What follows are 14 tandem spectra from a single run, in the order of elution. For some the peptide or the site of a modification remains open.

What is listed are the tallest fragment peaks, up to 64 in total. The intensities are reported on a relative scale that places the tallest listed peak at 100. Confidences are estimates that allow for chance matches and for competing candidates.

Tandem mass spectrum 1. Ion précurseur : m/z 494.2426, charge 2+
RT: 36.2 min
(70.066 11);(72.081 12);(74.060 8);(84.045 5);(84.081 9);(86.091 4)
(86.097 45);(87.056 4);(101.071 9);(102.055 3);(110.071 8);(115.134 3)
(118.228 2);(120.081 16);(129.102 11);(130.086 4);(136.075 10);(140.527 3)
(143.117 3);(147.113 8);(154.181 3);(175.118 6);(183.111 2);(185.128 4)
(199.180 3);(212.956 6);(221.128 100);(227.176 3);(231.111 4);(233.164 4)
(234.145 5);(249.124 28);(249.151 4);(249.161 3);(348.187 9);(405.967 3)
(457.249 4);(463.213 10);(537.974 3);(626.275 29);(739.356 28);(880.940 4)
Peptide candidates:
#1 TFIYN(+0.98)NSK | 95%
Identified fragments: a1 = 74.060 | imm(K-NH3) = 84.081 | imm(L/I) = 86.097 | imm(N) = 87.056 | imm(F) = 120.081 | y1-H2O = 129.102 | y1-NH3 = 130.086 | imm(Y) = 136.075 | y1 = 147.113 | a2 = 221.128 | b2-H2O = 231.111 | y2 = 234.145 | b2 = 249.124 | y3 = 348.187 | y4 = 463.213 | y5 = 626.275 | y6 = 739.356

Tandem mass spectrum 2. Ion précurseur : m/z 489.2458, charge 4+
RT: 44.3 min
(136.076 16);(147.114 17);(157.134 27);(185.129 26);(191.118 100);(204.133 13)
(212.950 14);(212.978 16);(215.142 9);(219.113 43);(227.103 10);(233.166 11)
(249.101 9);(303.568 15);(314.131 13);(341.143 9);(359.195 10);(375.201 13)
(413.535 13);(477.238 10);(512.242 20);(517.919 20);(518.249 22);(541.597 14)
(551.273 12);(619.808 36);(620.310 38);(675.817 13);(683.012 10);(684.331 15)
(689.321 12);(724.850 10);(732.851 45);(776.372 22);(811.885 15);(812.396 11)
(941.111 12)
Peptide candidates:
#1 AFLASPEHMNRPIN(+0.98)GNGK | 80%
#2 AFLASPEHMN(+0.98)RPINGNGK | 15%
#3 AFLASPEHMNRPINGN(+0.98)GK | 5%
The peaks do not settle the modification site.
Identified fragments (first sequence): y1 = 147.114 | LA-CO internal = 157.134 | LA internal = 185.129 | a2 = 191.118 | y2 = 204.133 | b2 = 219.113 | PE internal = 227.103 | y4 = 375.201 | y11³⁺ = 413.535 | y9-NH3²⁺ = 477.238 | y14³⁺ = 517.919 | y14³⁺ iso1 = 518.249 | y15³⁺ = 541.597 | y10²⁺ = 551.273 | y11²⁺ = 619.808 | y11²⁺ iso1 = 620.310 | y12-NH3²⁺ = 675.817 | y12²⁺ = 684.331 | y13²⁺ = 732.851 | y14²⁺ = 776.372 | y15²⁺ = 811.885

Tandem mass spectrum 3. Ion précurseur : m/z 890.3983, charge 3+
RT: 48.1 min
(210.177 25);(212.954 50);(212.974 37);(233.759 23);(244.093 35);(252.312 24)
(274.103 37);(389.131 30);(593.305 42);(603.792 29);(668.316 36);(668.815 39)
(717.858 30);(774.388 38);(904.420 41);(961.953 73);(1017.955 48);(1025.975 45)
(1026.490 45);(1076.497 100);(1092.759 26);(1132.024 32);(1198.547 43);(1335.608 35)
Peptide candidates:
#1 SGEDQTQDMELVETRPSGDGNFQK isolated at M+1 | 90%
Identified fragments: DQ internal = 244.093 | b3 = 274.103 | b4 = 389.131 | y5 = 593.305 | y11²⁺ = 603.792 | y12²⁺ = 668.316 | y12²⁺ iso1 = 668.815 | y13²⁺ = 717.858 | y14²⁺ = 774.388 | y16²⁺ = 904.420 | y17²⁺ = 961.953 | y18²⁺ = 1025.975 | y19²⁺ = 1076.497 | y20-NH3²⁺ = 1132.024 | y12 = 1335.608

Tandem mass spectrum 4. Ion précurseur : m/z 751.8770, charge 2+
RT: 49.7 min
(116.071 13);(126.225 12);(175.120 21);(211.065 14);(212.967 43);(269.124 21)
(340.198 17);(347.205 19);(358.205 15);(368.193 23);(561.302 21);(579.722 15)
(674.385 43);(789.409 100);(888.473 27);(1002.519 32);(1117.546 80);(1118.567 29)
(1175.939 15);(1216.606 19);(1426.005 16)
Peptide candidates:
#1 AGTGVDNVDLE(+14.02)AATR | 85%
Identified fragments: y1 = 175.120 | b4-H2O = 269.124 | y3 = 347.205 | b5-H2O = 368.193 | y5 = 561.302 | y6 = 674.385 | y7 = 789.409 | y8 = 888.473 | y9 = 1002.519 | y10 = 1117.546 | y11 = 1216.606

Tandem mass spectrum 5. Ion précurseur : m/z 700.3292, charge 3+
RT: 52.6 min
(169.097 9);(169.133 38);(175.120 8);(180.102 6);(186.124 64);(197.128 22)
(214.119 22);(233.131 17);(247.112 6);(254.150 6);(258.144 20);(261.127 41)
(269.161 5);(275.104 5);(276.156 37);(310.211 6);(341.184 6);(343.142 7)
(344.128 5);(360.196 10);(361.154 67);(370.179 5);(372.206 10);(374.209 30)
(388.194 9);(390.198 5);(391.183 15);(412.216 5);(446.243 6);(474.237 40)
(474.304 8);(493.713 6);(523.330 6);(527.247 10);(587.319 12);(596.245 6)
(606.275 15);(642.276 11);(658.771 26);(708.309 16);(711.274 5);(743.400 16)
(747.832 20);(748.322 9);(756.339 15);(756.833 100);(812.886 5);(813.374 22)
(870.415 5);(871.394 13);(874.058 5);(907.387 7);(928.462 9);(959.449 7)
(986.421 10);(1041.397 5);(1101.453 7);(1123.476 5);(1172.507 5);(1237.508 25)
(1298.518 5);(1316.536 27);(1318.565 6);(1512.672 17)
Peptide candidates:
#1 NVM(+15.99)LLPVGSADDGAHSQN(+0.98)EK | 95%
Identified fragments: PV-CO internal = 169.133 | a2 = 186.124 | PV internal = 197.128 | b2 = 214.119 | M(+15.99)L-CO internal = 233.131 | VM(+15.99) internal = 247.112 | PVG internal = 254.150 | y2-H2O = 258.144 | M(+15.99)L internal = 261.127 | y2 = 276.156 | LPV internal = 310.211 | PVGS internal = 341.184 | b3-H2O = 343.142 | b3-NH3 = 344.128 | VM(+15.99)L internal = 360.196 | b3 = 361.154 | M(+15.99)LL internal = 374.209 | y3 = 391.183 | a4 = 446.243 | b4 = 474.237 | y9²⁺ = 493.713 | PVGSAD internal = 527.247 | b5 = 587.319 | y5 = 606.275 | y13²⁺ = 658.771 | y14²⁺ = 708.309 | y15-H2O²⁺ = 747.832 | y15-NH3²⁺ = 748.322 | y15²⁺ = 756.833 | y16²⁺ = 813.374 | y8 = 871.394 | y9 = 986.421 | y10 = 1101.453 | y13-H2O = 1298.518 | y13 = 1316.536 | y15 = 1512.672

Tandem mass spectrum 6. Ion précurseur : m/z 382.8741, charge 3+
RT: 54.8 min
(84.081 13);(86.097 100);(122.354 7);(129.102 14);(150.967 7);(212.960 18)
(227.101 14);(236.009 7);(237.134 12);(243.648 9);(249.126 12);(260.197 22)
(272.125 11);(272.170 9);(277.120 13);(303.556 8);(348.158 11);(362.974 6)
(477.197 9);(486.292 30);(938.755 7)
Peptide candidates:
#1 M(+31.99)IAEAIPELK | 90%
Identified fragments: imm(K-NH3) = 84.081 | imm(L/I) = 86.097 | y1-H2O = 129.102 | PE internal = 227.101 | y4²⁺ = 243.648 | a2 = 249.126 | y2 = 260.197 | AEA internal = 272.125 | b2 = 277.120 | b3 = 348.158 | b4 = 477.197 | y4 = 486.292

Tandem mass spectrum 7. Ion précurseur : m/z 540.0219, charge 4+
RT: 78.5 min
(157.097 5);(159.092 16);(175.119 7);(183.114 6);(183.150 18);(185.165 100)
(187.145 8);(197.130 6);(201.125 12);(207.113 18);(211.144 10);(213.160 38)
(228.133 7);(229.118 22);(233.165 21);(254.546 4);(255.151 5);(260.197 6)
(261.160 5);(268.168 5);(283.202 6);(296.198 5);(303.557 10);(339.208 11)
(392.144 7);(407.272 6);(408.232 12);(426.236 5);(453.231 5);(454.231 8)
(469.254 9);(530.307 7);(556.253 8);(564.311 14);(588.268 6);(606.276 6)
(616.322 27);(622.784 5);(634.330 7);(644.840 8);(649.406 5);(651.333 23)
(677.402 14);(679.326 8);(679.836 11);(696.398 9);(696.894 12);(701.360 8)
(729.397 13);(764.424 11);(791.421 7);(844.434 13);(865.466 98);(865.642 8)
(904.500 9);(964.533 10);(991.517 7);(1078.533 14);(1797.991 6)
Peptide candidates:
#1 AGPSPGSWQPLSFDGGAFHLK isolated at M+1 | 90%
Identified fragments: imm(W) = 159.092 | y2 = 260.197 | y12²⁺ = 644.840 | y8 = 844.434 | b11 = 1078.533

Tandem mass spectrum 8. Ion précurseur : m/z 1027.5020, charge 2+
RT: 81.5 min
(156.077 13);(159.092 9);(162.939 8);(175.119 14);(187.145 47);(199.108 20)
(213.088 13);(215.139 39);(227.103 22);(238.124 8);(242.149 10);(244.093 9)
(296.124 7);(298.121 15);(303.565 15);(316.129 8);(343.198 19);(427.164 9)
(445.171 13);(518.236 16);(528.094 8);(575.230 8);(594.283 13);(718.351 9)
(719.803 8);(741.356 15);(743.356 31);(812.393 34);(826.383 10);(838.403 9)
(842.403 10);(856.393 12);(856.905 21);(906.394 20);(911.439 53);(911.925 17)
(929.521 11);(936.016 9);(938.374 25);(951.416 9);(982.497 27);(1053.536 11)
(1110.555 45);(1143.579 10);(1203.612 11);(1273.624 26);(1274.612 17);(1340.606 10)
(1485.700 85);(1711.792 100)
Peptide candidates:
#1 TLQPEPDYGAAVAFFE(+14.02)ER | 45%
#2 TLQPEPDYGAAVAFFEE(+14.02)R | 45%
The peaks do not settle the modification site.
Identified fragments (first sequence): y1 = 175.119 | a2 = 187.145 | PE-CO internal = 199.108 | PD internal = 213.088 | b2 = 215.139 | PE internal = 227.103 | LQ internal = 242.149 | b3 = 343.198 | y4 = 594.283 | y5 = 741.356 | y13²⁺ = 743.356 | y6 = 812.393 | y15²⁺ = 856.393 | y16-NH3²⁺ = 911.925 | y8 = 982.497 | y9 = 1053.536 | y10 = 1110.555 | y11 = 1273.624 | y13 = 1485.700 | y15 = 1711.792

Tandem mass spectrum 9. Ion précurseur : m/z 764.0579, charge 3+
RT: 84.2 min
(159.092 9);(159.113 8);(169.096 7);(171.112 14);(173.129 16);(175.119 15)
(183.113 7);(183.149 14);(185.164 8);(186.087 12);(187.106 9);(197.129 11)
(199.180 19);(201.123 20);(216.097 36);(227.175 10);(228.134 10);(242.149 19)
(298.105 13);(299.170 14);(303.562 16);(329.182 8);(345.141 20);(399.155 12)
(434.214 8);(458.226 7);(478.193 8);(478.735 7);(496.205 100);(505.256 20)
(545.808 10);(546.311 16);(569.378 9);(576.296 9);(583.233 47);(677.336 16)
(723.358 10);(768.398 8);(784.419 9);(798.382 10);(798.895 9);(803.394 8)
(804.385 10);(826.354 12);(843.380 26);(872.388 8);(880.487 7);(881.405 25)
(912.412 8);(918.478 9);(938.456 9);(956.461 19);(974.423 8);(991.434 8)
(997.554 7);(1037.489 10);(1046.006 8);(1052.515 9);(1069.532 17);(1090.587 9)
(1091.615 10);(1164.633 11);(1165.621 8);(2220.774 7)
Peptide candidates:
#1 TNELGDGGVLLVLQGLQSPTC(+47.98)K | 55%
Identified fragments: LG internal = 171.112 | QG internal = 186.087 | LL-CO internal = 199.180 | b2 = 216.097 | LL internal = 227.175 | LQ internal = 242.149 | y2 = 298.105 | LQG internal = 299.170 | LQS internal = 329.182 | b3 = 345.141 | y3 = 399.155 | b4 = 458.226 | y4-H2O = 478.193 | y4 = 496.205 | y5 = 583.233 | b9-NH3 = 826.354 | b9 = 843.380 | y8 = 881.405 | b10-H2O = 938.456 | b10 = 956.461 | y9-H2O = 991.434 | b11-NH3 = 1052.515 | b11 = 1069.532

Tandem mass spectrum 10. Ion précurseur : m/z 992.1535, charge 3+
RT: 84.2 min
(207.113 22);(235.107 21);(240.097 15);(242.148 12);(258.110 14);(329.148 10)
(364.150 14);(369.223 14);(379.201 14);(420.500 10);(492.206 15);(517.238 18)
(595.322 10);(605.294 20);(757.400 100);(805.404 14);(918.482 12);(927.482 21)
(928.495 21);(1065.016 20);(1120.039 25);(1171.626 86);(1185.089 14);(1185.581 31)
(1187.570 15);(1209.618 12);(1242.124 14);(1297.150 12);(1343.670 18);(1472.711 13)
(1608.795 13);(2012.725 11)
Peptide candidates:
#1 YAEQLLQEYVQHQ(+0.98)GDPFGLPGFSPPR | 75%
#2 YAEQLLQEYVQ(+0.98)HQGDPFGLPGFSPPR | 5%
The peaks do not settle the modification site.
Identified fragments (first sequence): a2 = 207.113 | b2 = 235.107 | EQ-H2O internal = 240.097 | QL internal = 242.148 | EQ internal = 258.110 | AEQ internal = 329.148 | b3 = 364.150 | y3 = 369.223 | y7²⁺ = 379.201 | b4 = 492.206 | b5 = 605.294 | y7 = 757.400 | y15²⁺ = 805.404 | y19²⁺ = 1065.016 | y20-H2O²⁺ = 1120.039 | y11 = 1171.626 | y21²⁺ = 1185.581 | y22²⁺ = 1242.124 | y23-H2O²⁺ = 1297.150 | y13 = 1343.670 | y14 = 1472.711

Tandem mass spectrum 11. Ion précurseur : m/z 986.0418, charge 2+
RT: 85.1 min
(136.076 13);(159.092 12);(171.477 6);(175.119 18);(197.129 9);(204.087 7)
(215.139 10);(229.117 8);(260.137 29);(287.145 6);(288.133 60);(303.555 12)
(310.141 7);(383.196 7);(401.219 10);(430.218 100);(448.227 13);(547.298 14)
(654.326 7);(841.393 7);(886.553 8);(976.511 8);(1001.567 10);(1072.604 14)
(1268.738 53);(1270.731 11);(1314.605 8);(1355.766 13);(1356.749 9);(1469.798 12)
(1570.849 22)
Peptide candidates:
#1 TWITNSPVADLLIVW(+15.99)AR | 75%
Identified fragments: imm(W) = 159.092 | y1 = 175.119 | PV internal = 197.129 | IT internal = 215.139 | DL internal = 229.117 | a2 = 260.137 | b2 = 288.133 | b3 = 401.219 | y3-H2O = 430.218 | y3 = 448.227 | y4 = 547.298 | y7 = 886.553 | y8 = 1001.567 | y9 = 1072.604 | y11 = 1268.738 | y12 = 1355.766 | y13 = 1469.798 | y14 = 1570.849

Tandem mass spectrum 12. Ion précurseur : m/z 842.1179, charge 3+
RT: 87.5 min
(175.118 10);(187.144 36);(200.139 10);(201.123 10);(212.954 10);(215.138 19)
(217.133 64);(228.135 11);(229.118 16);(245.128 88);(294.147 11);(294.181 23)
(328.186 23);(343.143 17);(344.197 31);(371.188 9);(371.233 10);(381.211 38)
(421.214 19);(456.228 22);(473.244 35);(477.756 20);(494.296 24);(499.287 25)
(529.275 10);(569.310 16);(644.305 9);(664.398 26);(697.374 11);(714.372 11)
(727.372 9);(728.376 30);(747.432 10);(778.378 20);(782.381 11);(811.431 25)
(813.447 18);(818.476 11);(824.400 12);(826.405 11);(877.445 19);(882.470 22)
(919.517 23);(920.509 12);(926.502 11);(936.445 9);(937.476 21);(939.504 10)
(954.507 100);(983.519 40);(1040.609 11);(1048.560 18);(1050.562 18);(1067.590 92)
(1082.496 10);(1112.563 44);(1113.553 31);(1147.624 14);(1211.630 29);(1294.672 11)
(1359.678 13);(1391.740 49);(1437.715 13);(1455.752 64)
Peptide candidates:
#1 KLEQPMNLIPFVETAM(+15.99)GLLSFK isolated at M+2 | 99%
Identified fragments: NL-CO internal = 200.139 | LS internal = 201.123 | PF-CO internal = 217.133 | NL internal = 228.135 | VE internal = 229.118 | PF internal = 245.128 | y2 = 294.181 | PMN internal = 343.143 | PFV internal = 344.197 | b3 = 371.233 | y3 = 381.211 | b7²⁺ = 421.214 | PMNL internal = 456.228 | b8²⁺ = 477.756 | y4 = 494.296 | b4 = 499.287 | PMNLI internal = 569.310 | y6 = 664.398 | b12-NH3²⁺ = 697.374 | b6 = 727.372 | y13²⁺ = 728.376 | y7-CH4SO = 747.432 | y7 = 811.431 | y8-CH4SO = 818.476 | b7-NH3 = 824.400 | y8 = 882.470 | y9-CH4SO = 919.517 | b8-NH3 = 937.476 | b8 = 954.507 | y9 = 983.519 | y10-CH4SO = 1048.560 | b9-NH3 = 1050.562 | b9 = 1067.590 | y10 = 1112.563 | b10-NH3 = 1147.624 | y11 = 1211.630 | b11-NH3 = 1294.672 | y13 = 1455.752

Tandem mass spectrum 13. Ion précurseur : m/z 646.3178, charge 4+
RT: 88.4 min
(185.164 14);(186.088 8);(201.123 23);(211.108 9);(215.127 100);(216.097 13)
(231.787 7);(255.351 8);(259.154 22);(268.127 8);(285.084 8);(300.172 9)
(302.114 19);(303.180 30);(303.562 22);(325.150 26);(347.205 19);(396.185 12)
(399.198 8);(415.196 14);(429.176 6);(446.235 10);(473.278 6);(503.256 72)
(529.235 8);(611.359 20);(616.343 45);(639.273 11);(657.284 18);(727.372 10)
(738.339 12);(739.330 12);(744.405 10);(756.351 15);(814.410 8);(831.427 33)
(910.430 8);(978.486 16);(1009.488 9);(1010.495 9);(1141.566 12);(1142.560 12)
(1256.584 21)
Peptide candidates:
#1 EVNADQVATVIWDYFSQLGNNAK | 99%
Identified fragments: NA internal = 186.088 | a2 = 201.123 | b2-H2O = 211.108 | SQ internal = 216.097 | IW internal = 300.172 | WD internal = 302.114 | b3-H2O = 325.150 | b4-H2O = 396.185 | LGNN internal = 399.198 | IWD internal = 415.196 | NADQ internal = 429.176 | y4 = 446.235 | y5 = 503.256 | b5 = 529.235 | y6 = 616.343 | b6-H2O = 639.273 | b6 = 657.284 | y7-NH3 = 727.372 | b7-H2O = 738.339 | b7-NH3 = 739.330 | y7 = 744.405 | b7 = 756.351 | y8-NH3 = 814.410 | y8 = 831.427 | b9-H2O = 910.430 | y9 = 978.486 | b10-H2O = 1009.488 | b10-NH3 = 1010.495 | y10 = 1141.566 | y10 iso1 = 1142.560 | y11 = 1256.584

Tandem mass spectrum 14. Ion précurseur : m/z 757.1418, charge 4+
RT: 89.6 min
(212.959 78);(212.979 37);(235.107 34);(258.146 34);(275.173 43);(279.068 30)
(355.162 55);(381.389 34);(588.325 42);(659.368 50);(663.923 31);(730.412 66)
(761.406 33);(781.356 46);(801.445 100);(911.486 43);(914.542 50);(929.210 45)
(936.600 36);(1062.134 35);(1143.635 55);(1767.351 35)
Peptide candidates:
#1 SFFWNVAPGAESAVASFITQLAAAEALQK isolated at M+1 | 90%
Identified fragments: b2 = 235.107 | y2-NH3 = 258.146 | y2 = 275.173 | PGAE internal = 355.162 | y5 = 588.325 | y6 = 659.368 | y7 = 730.412 | b6 = 781.356 | y8 = 801.445 | y9 = 914.542 | y11 = 1143.635

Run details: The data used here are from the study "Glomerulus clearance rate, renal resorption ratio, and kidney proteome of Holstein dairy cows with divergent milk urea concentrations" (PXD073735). Species of origin: Bos taurus. The sample: strain: German Holstein; material: kidney cortex and medulla; medium: total mixed ration, 15% crude protein. Peptides were generated by digestion with trypsin. Run on Q Exactive HF.